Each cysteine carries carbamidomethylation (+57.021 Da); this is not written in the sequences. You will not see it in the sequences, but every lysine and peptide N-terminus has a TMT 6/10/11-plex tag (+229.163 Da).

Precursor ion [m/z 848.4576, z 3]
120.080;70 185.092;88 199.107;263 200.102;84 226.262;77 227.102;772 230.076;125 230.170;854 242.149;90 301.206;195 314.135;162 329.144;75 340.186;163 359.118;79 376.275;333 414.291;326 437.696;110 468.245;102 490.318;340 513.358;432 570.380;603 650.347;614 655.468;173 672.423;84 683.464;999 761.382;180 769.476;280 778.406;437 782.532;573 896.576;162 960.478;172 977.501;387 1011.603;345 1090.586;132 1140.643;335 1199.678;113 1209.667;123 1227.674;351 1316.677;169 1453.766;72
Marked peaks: internal SP at 185.092 | internal PE-CO at 199.107 | internal QA at 200.102 | internal PE at 227.102 | internal ND at 230.076 | tag ion at 230.170 | internal IQ at 242.149 | b1 at 301.206 | internal ESP at 314.135 | internal VND at 329.144 | internal PEI at 340.186 | internal NDE at 359.118 | y1 at 376.275 | b2 at 414.291 | internal PEIQ at 468.245 | y2 at 490.318 | b3 at 513.358 | b4 at 570.380 | y3 at 650.347 | a5 at 655.468 | b5 at 683.464 | y4-NH3 at 761.382 | y4 at 778.406 | b6 at 782.532 | b7 at 896.576 | y6-NH3 at 960.478 | y6 at 977.501 | b8 at 1011.603 | y7 at 1090.586 | b9 at 1140.643 | a10 at 1199.678 | b10-H2O at 1209.667 | b10 at 1227.674 | y9 at 1316.677 | b12 at 1453.766
Proposed peptide: ALVGLVNDESPEIQAQCNK
Posterior probability: 0.99
Mods: only the fixed ones
Chemical formula: C103[13C]8H185N27[15N]2O36S
Precursor error: +1.7 ppm
Bond coverage: 16 of 18
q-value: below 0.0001
Source protein: TELO2-interacting protein 1 homolog (TTI1, O43156)
Protein's organism: Homo sapiens
Precursor neutral mass: 2542.351 Da
Order not shown by the fragments: P11-E12, Q14-A15

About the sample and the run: The sample was sourced from Homo sapiens. Sample conditions: strain: SaOS-2; material: osteosarcoma cells; tmt mix: MST4 overexpression and empty vector control, three replicates each. Digestion was done with trypsin. Fragmentation was carried out by HCD, with Orbitrap Fusion as the instrument.